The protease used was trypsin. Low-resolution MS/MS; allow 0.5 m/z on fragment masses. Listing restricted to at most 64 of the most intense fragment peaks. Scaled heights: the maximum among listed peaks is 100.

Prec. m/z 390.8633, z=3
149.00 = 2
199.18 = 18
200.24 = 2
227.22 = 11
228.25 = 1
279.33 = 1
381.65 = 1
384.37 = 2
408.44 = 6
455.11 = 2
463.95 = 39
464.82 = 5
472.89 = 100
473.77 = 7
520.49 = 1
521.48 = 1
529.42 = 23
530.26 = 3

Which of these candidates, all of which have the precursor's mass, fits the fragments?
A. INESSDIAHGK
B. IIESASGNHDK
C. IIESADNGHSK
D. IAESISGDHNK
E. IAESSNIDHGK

IIESASGNHDK, labeled B. Tally of matched b and y ions: 2 for A, 6 for B, 4 for C, 2 for D and 2 for E.

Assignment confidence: 0.99
Fragment matches:
mz,ion
199.18,a2
227.22,b2
408.44,y8++
455.11,b9++
463.95,y9-H2O++
472.89,y9++
529.42,y10++